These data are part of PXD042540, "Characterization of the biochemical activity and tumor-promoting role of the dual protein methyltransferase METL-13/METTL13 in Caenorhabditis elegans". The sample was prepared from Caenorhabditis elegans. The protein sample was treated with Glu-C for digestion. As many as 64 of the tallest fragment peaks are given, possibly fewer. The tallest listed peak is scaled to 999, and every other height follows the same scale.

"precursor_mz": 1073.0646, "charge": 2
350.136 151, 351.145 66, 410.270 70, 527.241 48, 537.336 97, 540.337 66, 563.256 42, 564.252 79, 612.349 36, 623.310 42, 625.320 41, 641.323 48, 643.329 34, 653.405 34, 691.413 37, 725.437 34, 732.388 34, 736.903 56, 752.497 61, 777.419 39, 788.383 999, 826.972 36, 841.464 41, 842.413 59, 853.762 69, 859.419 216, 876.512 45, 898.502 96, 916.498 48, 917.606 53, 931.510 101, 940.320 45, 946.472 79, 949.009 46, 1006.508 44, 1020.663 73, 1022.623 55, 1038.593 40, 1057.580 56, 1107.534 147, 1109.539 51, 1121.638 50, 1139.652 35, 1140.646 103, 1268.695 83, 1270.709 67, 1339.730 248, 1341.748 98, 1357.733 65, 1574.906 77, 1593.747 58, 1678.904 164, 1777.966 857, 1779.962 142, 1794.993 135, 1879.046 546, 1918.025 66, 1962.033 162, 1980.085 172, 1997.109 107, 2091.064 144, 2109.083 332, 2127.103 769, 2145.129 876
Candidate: [Acetyl]-TGIIKPGMVVTFAPQNVTTE [long shot, 35%]
Assignments: 537.336 -> b5-H2O | 563.256 -> y5 | 641.323 -> internal-PQNVTT | 691.413 -> b7-H2O | 788.383 -> y7 | 859.419 -> y8 | 898.502 -> b17 2+ | 916.498 -> y17 2+ | 949.009 -> b18 2+ | 1038.593 -> b10 | 1107.534 -> y10 | 1121.638 -> b11-H2O | 1139.652 -> b11 | 1268.695 -> b12-H2O | 1339.730 -> b13-H2O | 1357.733 -> b13 | 1678.904 -> b16-H2O | 1777.966 -> b17-H2O | 1879.046 -> b18-H2O | 1980.085 -> b19-H2O | 2145.129 -> p